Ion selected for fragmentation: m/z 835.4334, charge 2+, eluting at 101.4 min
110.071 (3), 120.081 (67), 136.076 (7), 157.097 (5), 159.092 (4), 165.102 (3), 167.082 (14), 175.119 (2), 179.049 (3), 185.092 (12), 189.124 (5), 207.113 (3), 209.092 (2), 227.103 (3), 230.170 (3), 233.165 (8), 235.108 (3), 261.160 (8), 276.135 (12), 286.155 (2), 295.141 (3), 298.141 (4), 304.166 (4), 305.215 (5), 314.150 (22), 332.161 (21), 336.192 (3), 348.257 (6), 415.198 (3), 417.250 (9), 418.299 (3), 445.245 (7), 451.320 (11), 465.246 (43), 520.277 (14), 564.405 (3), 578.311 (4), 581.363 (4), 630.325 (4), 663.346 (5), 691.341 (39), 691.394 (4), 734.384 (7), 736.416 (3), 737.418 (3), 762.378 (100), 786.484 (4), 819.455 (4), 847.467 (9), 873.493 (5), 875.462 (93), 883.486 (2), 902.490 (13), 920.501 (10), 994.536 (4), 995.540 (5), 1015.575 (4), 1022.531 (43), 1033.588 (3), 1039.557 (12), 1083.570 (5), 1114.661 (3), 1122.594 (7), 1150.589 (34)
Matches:
  [TMTpro]-C[Carbamidomethyl]PEALFQPSFLG [65%]
  [TMTpro]-C[Carbamidomethyl]PEAIFQPSFLG [35%]
Assignments (first sequence):
110.071 3 ?
120.081 67 imm(F)
136.076 7 ?
157.097 5 internal-PS-CO
159.092 4 ?
165.102 3 ?
167.082 14 internal-PS-H2O
175.119 2 ?
179.049 3 ?
185.092 12 internal-PS
189.124 5 y2+
207.113 3 internal-SF-CO
209.092 2 internal-PE-H2O
227.103 3 internal-PE
230.170 3 ?
233.165 8 internal-LF-CO
235.108 3 internal-SF
261.160 8 internal-LF
276.135 12 internal-FQ
286.155 2 ?
295.141 3 ?
298.141 4 internal-PEA
304.166 4 ?
305.215 5 tag ion
314.150 22 internal-PSF-H2O
332.161 21 internal-PSF
336.192 3 y3+
348.257 6 ?
415.198 3 ?
417.250 9 ?
418.299 3 ?
445.245 7 internal-PSFL
451.320 11 ?
465.246 43 b1+
520.277 14 y5+
564.405 3 ?
578.311 4 ?
581.363 4 ?
630.325 4 y6-H2O+
663.346 5 a3+
691.341 39 b3+
691.394 4 ?
734.384 7 a4+
736.416 3 ?
737.418 3 ?
762.378 100 b4+
786.484 4 ?
819.455 4 ?
847.467 9 a5+
873.493 5 ?
875.462 93 b5+
883.486 2 ?
902.490 13 ?
920.501 10 ?
994.536 4 a6+
995.540 5 ?
1015.575 4 ?
1022.531 43 b6+
1033.588 3 ?
1039.557 12 ?
1083.570 5 ?
1114.661 3 ?
1122.594 7 a7+
1150.589 34 b7+

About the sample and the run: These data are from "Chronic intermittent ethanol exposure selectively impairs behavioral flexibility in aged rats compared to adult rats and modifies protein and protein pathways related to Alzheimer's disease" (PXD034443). The sample under study is from Rattus norvegicus. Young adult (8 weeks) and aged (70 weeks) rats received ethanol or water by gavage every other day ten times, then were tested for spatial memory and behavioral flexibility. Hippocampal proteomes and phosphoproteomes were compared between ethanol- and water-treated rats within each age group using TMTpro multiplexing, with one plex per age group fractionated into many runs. The sample: material: hippocampus; time: aged (70 weeks old at start); tmt mix: ethanol gavage and water gavage rats; fraction: 7. Protein cleavage by trypsin. Spectra from Q Exactive HF.